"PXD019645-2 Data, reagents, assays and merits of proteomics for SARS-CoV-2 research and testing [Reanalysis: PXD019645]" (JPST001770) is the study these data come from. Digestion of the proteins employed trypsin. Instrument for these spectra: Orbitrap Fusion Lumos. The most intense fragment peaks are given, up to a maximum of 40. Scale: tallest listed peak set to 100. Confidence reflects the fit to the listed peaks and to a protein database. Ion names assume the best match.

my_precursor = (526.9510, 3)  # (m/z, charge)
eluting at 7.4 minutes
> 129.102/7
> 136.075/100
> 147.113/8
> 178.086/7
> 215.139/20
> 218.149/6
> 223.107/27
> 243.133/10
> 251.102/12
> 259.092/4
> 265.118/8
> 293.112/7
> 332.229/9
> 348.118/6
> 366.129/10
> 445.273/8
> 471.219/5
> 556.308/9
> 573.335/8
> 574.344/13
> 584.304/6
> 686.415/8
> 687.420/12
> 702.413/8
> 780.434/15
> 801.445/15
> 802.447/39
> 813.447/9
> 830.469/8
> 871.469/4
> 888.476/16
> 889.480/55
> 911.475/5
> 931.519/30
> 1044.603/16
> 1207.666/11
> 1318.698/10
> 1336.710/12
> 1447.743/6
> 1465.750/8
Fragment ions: y1 +K at 147.113, y3 +GK at 332.229, y6 +QEI at 702.413, y7 +Q at 830.469, y8 +T at 931.519, y9 +L at 1044.603, y10 +Y at 1207.666, y11 +E at 1336.710, y12 +E at 1465.750, b2 +LE at 243.133, y1-H2O at 129.102, y7-NH3 at 813.447, y11-H2O at 1318.698, y12-H2O at 1447.743, a2 at 215.139, internal-EE at 259.092, internal-EY-CO at 265.118, internal-EY at 293.112, immonium Y at 136.075
Top candidate: LEEYLTQQEIGKK
Match probability: 99%
Calculated monoisotopic mass: 1577.8301 Da
Precursor error: +0.7 ppm
Explained intensity: 50%
Backbone bonds with an ion: 9 of 12
Order taken from the database: Q8-I10, G11-K12
Apparently also in the isolation window: YSDLQNLAK (2+), giving y2 at 218.149, b2 at 251.102, b3 at 366.129, y4 at 445.273, y5 at 573.335, y6 at 686.415, y7 at 801.445, y8 at 888.476